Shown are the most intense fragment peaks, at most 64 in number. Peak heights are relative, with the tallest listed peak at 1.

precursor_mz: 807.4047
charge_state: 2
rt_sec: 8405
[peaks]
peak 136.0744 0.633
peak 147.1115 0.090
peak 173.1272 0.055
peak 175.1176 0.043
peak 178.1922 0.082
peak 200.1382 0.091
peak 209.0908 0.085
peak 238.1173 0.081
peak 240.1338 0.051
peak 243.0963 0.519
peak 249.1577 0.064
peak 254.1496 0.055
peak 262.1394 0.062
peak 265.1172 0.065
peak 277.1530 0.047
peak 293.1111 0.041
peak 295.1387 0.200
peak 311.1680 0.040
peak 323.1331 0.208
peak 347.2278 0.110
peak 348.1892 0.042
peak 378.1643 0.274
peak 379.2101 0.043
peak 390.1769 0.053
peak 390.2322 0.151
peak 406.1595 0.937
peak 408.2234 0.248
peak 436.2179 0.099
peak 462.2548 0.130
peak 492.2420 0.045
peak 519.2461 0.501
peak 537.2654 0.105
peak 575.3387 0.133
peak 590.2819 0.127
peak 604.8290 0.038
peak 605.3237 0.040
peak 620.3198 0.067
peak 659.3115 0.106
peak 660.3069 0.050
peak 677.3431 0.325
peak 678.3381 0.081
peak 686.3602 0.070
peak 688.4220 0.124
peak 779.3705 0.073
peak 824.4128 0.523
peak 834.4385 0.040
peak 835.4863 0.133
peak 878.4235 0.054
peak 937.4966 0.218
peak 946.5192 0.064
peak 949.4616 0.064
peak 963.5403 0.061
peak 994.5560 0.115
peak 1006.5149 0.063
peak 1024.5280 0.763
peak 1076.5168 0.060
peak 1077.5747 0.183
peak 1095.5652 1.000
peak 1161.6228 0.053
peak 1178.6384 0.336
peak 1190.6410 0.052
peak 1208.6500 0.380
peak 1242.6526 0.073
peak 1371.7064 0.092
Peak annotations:
147.1115,y1+
262.1394,y2+
390.2322,y3+
620.3198,y5+
677.3431,y6+
824.4128,y7+
937.4966,y8+
1024.5280,y9+
1095.5652,y10+
1208.6500,y11+
604.8290,y11++
1371.7064,y12+
686.3602,y12++
243.0963,b2+
406.1595,b3+
519.2461,b4+
590.2819,b5+
1006.5149,y9-H2O+
1190.6410,y11-H2O+
378.1643,a3+
249.1577,int. YL-CO
265.1172,int. EY-CO
277.1530,int. YL
293.1111,int. EY
348.1892,int. YLA
136.0744,imm(Y)
First choice: (ac)-AEYLASIFGTEKDK - near certain
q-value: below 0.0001
Observed mass: 1612.795 Da

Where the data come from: Sampled organism(s): Homo sapiens. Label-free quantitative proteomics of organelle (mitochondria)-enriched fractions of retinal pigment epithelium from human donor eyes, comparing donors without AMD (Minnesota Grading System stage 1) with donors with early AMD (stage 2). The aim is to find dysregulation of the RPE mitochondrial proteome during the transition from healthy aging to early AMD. The sample: material: retinal pigment epithelium, organelle-enriched fraction; clinical group: early AMD (Minnesota Grading System stage 2). Enzymatic digestion was performed using trypsin. The mass spectrometer used for acquisition was Orbitrap Fusion Lumos.